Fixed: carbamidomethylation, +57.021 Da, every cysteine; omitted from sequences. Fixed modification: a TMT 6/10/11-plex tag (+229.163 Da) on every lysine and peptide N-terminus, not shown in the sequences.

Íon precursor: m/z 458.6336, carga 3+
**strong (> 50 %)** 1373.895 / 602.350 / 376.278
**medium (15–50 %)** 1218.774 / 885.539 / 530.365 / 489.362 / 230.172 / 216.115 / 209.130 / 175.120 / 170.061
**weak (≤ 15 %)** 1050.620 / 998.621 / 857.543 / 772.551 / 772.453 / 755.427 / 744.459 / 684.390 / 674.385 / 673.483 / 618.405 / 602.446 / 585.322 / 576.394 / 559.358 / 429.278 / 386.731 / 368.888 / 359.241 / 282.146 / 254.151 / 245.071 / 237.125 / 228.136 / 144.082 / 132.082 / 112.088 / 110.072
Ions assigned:
y1: 376.278
y2: 489.362
y3: 602.446
y4: 673.483
y5: 772.551
b3: 602.350
b5: 772.453
b5++: 386.731
b6: 885.539
b7: 998.621
b3-NH3: 585.322
b4-NH3: 684.390
b5-NH3: 755.427
a5: 744.459
a6: 857.543
precursor: 1373.895
imm. R-NH3: 112.088
tag ion: 230.172
Peptide: RTDVALLK
Chance of being right: 0.99
Modifications: only the fixed ones
Molecular formula: C56[13C]8H114N14[15N]2O16
Calculated mass: 1372.8808 Da
Bond coverage: 5 of 7
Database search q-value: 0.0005
Source protein: Probable periplasmic serine endoprotease DegP-like (H16_A2560, Q0K8M8)
Protein positions: 155-162
Neutral mass: 1372.879 Da
Order not fixed by the main ion series: R1-D3

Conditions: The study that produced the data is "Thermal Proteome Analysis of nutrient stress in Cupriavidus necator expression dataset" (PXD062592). Taxon: Cupriavidus necator H16. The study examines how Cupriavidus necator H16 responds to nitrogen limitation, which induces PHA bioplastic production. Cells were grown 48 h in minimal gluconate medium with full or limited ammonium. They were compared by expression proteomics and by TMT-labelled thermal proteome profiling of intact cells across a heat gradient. Recorded for this sample: strain: H16; material: cells. Proteolysis: trypsin. Instrument = Q Exactive. Peaks come from MaxQuant's processed lists, in which most multiply charged fragments are given as 1+.